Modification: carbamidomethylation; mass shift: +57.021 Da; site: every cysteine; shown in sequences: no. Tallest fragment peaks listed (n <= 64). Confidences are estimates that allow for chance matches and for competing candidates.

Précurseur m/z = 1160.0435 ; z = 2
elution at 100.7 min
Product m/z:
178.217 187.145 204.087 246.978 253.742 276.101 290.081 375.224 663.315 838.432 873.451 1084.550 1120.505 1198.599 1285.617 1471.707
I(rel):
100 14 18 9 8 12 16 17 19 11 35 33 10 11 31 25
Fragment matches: y3 +KLD at 375.22, y5 +CQ at 663.32, y7 +PI at 873.45, y9 +PN at 1084.55, y10 +N at 1198.60, y11 +S at 1285.62, y12 +W at 1471.71, a2 at 187.15, int(CE) at 290.08
Call: TICESSGIWSNPNPICQKLD, fairly high
Modifications: only the fixed ones; Precursor error: +2.3 ppm; Share of listed intensity explained: 54%; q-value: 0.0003

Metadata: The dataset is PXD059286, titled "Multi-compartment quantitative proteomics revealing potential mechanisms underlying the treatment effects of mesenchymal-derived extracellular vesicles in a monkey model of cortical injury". The sample derives from Macaca mulatta. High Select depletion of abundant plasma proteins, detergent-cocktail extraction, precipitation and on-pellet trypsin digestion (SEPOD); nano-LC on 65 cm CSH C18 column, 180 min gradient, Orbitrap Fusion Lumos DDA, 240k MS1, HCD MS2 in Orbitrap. Conditions of this sample: material: depleted plasma; health: cortical injury of primary motor cortex; time: 14 days after injury (before second infusion). Digestion of the proteins employed trypsin. Fragmentation: HCD; instrument: Orbitrap Fusion Lumos.